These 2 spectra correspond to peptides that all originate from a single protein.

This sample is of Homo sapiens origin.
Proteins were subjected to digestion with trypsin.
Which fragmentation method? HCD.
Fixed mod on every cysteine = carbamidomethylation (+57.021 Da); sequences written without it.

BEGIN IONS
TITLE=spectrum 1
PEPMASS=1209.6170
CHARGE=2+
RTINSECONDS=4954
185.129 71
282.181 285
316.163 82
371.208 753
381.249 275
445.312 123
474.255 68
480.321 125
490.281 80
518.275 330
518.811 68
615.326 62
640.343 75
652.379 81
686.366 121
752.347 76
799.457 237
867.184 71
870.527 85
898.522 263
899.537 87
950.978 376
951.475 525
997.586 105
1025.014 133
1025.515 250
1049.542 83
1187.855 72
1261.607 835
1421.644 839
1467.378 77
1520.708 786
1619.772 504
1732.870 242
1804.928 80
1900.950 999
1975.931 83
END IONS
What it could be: {"ALWFPALVVCPDCSDEIAVKK": "99%"}
Fragment assignments:
b2 185.129
int. PAL 282.181
int. FPA 316.163
b3 371.208
int. PALV 381.249
y4 445.312
int. PALVV 480.321
a4 490.281
b4 518.275
b5 615.326
b6 686.366
y13-NH3 2+ 752.347
b7 799.457
a8 870.527
b8 898.522
y17 2+ 950.978
y17 2+ 13C 951.475
b9 997.586
y9 1049.542
y11 1261.607
y12 1421.644
y13 1520.708
y14 1619.772
y15 1732.870
y17 1900.950

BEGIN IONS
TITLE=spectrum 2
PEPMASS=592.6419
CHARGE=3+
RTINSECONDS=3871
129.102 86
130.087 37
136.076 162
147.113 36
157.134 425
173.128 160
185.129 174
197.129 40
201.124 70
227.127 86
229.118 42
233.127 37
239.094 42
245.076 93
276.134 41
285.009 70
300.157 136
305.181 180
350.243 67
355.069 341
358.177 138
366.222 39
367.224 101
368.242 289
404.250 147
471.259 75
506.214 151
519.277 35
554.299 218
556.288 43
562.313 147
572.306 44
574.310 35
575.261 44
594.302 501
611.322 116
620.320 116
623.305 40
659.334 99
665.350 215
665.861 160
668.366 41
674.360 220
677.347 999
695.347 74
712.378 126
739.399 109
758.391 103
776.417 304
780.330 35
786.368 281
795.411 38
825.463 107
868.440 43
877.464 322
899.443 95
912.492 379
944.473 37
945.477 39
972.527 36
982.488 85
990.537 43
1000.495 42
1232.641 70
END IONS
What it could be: {"ALDEPPYLTVGTDVSAK": "99%"}
Fragment assignments:
y1-H2O 129.102
y1-NH3 130.087
Y immonium 136.076
y1 147.113
a2 157.134
b2 185.129
y2-NH3 201.124
int. LD 229.118
int. DE 245.076
b3 300.157
y3 305.181
int. PPY 358.177
y4 404.250
int. PPYL 471.259
y5 519.277
int. PPYLT 572.306
y6 620.320
b6 623.305
y7-H2O 659.334
y13-H2O 2+ 665.350
y13 2+ 674.360
y7 677.347
y8 776.417
b7 786.368
y9 877.464
b8 899.443
y10-H2O 972.527
b9-H2O 982.488
y10 990.537
b9 1000.495
y12-H2O 1232.641

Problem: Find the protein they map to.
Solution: AT-rich interactive domain-containing protein 4B (ARID4B, Q4LE39).

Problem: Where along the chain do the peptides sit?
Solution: ALDEPPYLTVGTDVSAK (3-19), ALWFPALVVCPDCSDEIAVKK (189-209).

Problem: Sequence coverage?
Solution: 38 of 1312 residues covered (3%).